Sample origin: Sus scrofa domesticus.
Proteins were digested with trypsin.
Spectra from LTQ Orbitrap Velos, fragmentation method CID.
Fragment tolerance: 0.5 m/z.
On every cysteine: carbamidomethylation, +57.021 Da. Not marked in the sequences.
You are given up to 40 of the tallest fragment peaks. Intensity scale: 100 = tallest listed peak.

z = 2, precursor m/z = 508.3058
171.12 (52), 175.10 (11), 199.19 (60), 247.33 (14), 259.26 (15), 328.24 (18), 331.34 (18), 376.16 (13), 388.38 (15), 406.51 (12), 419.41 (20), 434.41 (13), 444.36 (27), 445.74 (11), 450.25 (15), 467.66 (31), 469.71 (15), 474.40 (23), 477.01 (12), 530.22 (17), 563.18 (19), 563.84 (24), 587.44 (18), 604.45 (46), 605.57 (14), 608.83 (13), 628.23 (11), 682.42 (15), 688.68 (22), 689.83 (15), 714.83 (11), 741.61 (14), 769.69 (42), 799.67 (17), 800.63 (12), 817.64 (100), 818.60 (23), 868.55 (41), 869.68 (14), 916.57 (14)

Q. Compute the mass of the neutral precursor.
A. 1014.597 Da. Working: subtract the proton mass 1.00728 from the m/z, then multiply by 2.

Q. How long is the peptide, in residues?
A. 9 residues long.

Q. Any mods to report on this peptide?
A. Nope.

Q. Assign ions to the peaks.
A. 817.64 is y7; 199.19 is b2; 171.12 is a2; 769.69 is b7; 868.55 is b8; 474.40 is y4; 818.60 is y7 isotope; 688.68 is y6; 328.24 is b3; 587.44 is y5; 916.57 is y8; 869.68 is b8 isotope; 247.33 is y2

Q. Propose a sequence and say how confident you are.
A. VVETLKVVE [0.99]

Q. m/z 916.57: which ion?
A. It is y8 at m/z 916.57: the last 8 residues (VETLKVVE), charge 1+.

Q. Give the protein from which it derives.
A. Sperm acrosome developmental regulator (LOC100514038, A0A4X1UB69), residues 352 to 360 (not unique: other genes encoding it, 1).

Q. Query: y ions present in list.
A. y2, y4, y5, y6, y7 and y8.